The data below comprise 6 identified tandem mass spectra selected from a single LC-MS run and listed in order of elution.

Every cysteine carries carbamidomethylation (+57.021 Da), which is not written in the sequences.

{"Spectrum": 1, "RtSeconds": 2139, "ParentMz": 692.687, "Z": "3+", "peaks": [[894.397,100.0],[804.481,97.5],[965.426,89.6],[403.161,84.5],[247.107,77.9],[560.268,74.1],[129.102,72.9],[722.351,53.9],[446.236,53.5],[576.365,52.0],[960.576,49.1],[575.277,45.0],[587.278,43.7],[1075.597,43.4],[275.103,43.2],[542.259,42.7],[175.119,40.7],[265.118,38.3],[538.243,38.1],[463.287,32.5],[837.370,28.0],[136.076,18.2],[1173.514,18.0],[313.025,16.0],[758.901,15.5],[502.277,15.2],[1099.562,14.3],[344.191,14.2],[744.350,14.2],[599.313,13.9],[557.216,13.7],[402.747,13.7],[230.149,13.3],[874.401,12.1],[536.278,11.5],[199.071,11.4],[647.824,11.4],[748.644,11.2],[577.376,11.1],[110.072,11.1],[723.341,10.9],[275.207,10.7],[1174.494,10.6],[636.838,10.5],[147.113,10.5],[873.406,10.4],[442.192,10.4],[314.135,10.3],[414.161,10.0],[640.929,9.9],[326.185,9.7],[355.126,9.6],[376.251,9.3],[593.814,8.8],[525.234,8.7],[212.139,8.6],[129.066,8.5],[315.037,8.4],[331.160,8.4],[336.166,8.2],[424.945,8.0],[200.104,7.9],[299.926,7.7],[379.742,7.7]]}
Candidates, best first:
* KSQSEPSEQDGVLDLSTKK (99%)
Monoisotopic mass: 2075.0382 Da
Annotated peaks:
* 129.102 = y1-H2O
* 147.113 = y1
* 275.207 = y2
* 314.135 = internal-SEP
* 326.185 = b3-H2O
* 344.191 = b3
* 376.251 = y3
* 402.747 = y7++
* 442.192 = internal-QSEP
* 463.287 = y4
* 542.259 = b5-H2O
* 560.268 = b5
* 576.365 = y5
* 593.814 = y11-NH3++
* 744.350 = b7
* 758.901 = y14++
* 804.481 = y7
* 873.406 = b8
* 960.576 = y9
* 1075.597 = y10
* 1173.514 = b11

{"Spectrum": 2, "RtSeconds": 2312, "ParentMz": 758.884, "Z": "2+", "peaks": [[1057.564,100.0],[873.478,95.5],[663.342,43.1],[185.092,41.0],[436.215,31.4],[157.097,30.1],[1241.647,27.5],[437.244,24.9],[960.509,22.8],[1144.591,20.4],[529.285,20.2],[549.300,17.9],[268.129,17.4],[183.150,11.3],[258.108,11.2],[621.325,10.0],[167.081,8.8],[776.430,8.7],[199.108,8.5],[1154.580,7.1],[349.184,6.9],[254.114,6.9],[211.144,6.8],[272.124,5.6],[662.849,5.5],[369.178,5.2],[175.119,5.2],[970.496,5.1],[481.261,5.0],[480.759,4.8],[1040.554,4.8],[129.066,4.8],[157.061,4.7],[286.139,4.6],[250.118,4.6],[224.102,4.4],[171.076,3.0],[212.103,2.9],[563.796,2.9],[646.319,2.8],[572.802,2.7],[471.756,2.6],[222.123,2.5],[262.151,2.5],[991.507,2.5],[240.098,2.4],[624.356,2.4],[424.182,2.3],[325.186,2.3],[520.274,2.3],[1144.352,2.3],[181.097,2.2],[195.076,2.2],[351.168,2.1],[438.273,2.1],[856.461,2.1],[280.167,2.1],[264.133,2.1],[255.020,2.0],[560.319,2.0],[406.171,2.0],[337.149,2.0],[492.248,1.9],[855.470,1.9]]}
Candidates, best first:
* SSTPSPSPLNLSSSR (99%)
Monoisotopic mass: 1515.7529 Da
Annotated peaks:
* 157.061 = b2-H2O
* 157.097 = internal-PS-CO
* 167.081 = internal-PS-H2O
* 175.119 = y1
* 181.097 = internal-TP-H2O
* 183.150 = internal-PL-CO
* 185.092 = internal-PS
* 199.108 = internal-TP
* 211.144 = internal-PL
* 254.114 = internal-SPS-H2O
* 258.108 = b3-H2O
* 262.151 = y2
* 268.129 = internal-STP-H2O
* 272.124 = internal-SPS
* 286.139 = internal-STP
* 325.186 = internal-PLN
* 349.184 = y3
* 369.178 = internal-PSPS
* 436.215 = y4
* 437.244 = y8++
* 438.273 = internal-PLNL
* 471.756 = y9-H2O++
* 480.759 = y9++
* 481.261 = y9++ M+1
* 529.285 = y10++
* 549.300 = y5
* 563.796 = y11-H2O++
* 572.802 = y11++
* 621.325 = y12++
* 646.319 = y6-NH3
* 662.849 = y13-H2O++
* 663.342 = y6
* 776.430 = y7
* 855.470 = y8-H2O
* 856.461 = y8-NH3
* 873.478 = y8
* 960.509 = y9
* 1057.564 = y10
* 1144.591 = y11
* 1241.647 = y12

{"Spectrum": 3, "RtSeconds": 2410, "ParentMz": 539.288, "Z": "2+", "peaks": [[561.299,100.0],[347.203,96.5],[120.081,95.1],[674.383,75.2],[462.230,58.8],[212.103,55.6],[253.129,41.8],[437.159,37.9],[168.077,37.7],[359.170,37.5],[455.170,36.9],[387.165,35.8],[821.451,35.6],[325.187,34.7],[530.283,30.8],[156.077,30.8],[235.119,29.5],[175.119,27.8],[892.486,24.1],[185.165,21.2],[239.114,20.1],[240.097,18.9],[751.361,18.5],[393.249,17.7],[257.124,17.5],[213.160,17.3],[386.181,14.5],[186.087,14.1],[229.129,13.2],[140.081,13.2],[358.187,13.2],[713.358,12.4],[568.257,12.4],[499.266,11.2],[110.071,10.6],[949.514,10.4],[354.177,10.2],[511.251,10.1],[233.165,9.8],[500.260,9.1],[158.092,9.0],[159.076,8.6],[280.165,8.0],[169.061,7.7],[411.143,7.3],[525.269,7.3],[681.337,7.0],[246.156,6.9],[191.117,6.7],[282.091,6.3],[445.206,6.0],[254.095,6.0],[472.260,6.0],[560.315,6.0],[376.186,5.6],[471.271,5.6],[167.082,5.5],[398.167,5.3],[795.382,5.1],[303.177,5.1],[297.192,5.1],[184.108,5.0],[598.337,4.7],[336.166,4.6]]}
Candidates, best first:
* QGAFLVN(+0.98)TAR (99%)
Monoisotopic mass: 1076.5615 Da
Annotated peaks:
* 120.081 = imm(F)
* 158.092 = a2
* 168.077 = b2-H2O
* 169.061 = b2-NH3
* 175.119 = y1
* 185.165 = internal-LV-CO
* 186.087 = b2
* 213.160 = internal-LV
* 229.129 = a3
* 239.114 = b3-H2O
* 240.097 = b3-NH3
* 246.156 = y2
* 257.124 = b3
* 347.203 = y3
* 386.181 = b4-H2O
* 387.165 = b4-NH3
* 445.206 = y4-NH3
* 462.230 = y4
* 499.266 = b5-H2O
* 530.283 = prec-H2O++
* 561.299 = y5
* 598.337 = b6-H2O
* 674.383 = y6
* 713.358 = b7-H2O
* 821.451 = y7
* 892.486 = y8
* 949.514 = y9

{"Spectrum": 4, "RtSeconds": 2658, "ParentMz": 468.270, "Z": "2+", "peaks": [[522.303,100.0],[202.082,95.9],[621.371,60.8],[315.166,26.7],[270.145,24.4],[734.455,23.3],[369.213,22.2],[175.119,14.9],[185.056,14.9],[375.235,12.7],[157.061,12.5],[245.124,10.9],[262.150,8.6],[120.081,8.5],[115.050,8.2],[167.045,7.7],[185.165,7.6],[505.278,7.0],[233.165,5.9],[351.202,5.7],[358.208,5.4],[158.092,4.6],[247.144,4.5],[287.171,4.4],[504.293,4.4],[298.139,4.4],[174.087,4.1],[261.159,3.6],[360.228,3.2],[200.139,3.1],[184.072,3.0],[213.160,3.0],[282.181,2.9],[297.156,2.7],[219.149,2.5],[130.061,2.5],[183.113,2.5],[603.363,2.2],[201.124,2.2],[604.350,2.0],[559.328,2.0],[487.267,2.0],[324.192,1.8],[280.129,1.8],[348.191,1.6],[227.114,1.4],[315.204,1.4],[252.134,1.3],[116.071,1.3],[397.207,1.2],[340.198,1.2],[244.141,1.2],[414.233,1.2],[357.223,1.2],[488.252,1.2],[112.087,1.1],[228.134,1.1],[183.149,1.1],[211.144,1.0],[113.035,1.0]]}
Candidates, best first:
* SNLVFLSR (99%)
Monoisotopic mass: 934.5236 Da
Annotated peaks:
* 112.087 = imm(R-NH3)
* 120.081 = imm(F)
* 158.092 = y1-NH3
* 174.087 = a2
* 175.119 = y1
* 183.113 = internal-LS-H2O
* 184.072 = b2-H2O
* 185.056 = b2-NH3
* 185.165 = internal-LV-CO
* 200.139 = internal-NL-CO
* 201.124 = internal-LS
* 202.082 = b2
* 213.160 = internal-LV
* 219.149 = internal-VF-CO
* 228.134 = internal-NL
* 233.165 = internal-FL-CO
* 244.141 = y2-H2O
* 245.124 = y2-NH3
* 247.144 = internal-VF
* 261.159 = internal-FL
* 262.150 = y2
* 287.171 = a3
* 297.156 = b3-H2O
* 298.139 = b3-NH3
* 315.166 = b3
* 348.191 = internal-FLS
* 357.223 = y3-H2O
* 358.208 = y3-NH3
* 360.228 = internal-LVF
* 375.235 = y3
* 397.207 = b4-NH3
* 414.233 = b4
* 504.293 = y4-H2O
* 505.278 = y4-NH3
* 522.303 = y4
* 603.363 = y5-H2O
* 604.350 = y5-NH3
* 621.371 = y5
* 734.455 = y6

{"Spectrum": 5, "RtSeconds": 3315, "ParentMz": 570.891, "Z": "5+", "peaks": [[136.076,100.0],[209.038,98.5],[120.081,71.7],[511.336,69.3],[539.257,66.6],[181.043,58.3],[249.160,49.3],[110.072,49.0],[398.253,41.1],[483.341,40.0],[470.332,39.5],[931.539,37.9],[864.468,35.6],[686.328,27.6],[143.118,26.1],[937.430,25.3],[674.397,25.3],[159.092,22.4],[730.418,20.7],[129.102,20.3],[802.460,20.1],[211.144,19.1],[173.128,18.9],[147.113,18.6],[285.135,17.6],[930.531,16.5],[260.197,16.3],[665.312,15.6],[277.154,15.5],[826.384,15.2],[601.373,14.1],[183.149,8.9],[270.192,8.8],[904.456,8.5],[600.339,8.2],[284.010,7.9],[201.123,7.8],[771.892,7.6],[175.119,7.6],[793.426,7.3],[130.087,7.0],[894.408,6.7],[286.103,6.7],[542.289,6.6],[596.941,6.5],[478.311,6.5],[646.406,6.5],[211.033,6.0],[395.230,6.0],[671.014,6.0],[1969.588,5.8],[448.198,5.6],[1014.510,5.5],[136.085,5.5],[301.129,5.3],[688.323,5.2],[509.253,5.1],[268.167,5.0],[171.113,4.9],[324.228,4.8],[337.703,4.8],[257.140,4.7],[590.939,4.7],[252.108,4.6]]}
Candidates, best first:
* RLQLYQLFHYLNHWNHFGSGYR via the M+1 peak (85%)
Monoisotopic mass: 2848.4099 Da
Annotated peaks:
* 110.072 = imm(H)
* 120.081 = imm(F)
* 136.076 = imm(Y)
* 159.092 = imm(W)
* 175.119 = y1
* 249.160 = internal-LY-CO
* 252.108 = internal-NH
* 257.140 = internal-FH-CO
* 270.192 = b2
* 277.154 = internal-LY
* 285.135 = internal-FH
* 301.129 = internal-HY
* 337.703 = b5++
* 398.253 = b3
* 448.198 = internal-FHY
* 483.341 = a4
* 511.336 = b4
* 539.257 = y5
* 600.339 = b9++
* 646.406 = a5
* 674.397 = b5
* 686.328 = y6
* 802.460 = b6
* 894.408 = y14++
* 937.430 = y8

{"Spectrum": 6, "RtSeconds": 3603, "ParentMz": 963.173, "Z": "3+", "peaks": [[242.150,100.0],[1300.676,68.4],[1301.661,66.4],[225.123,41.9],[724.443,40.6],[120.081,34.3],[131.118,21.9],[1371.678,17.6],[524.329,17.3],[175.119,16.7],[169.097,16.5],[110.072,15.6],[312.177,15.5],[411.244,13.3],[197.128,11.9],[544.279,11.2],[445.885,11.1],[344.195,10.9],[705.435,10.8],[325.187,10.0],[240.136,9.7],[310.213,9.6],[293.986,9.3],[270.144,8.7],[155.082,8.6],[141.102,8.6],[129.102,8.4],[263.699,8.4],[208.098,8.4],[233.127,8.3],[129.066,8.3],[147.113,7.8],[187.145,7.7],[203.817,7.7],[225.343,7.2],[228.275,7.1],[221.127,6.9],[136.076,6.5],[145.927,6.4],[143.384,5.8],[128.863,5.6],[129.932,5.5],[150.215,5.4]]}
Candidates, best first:
* IQLTFEATLQQLEAPYNSDTVLVHR via the M+1 peak (90%)
Monoisotopic mass: 2885.4923 Da
Annotated peaks:
* 110.072 = imm(H)
* 120.081 = imm(F)
* 136.076 = imm(Y)
* 141.102 = internal-AP-CO
* 169.097 = internal-AP
* 175.119 = y1
* 225.123 = b2-NH3
* 242.150 = b2
* 312.177 = y2
* 411.244 = y3
* 524.329 = y4
* 724.443 = y6
* 1300.676 = y11
* 1371.678 = y12

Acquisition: Sampled organism(s): Homo sapiens. The digest was prepared with trypsin. Fragmentation method: HCD.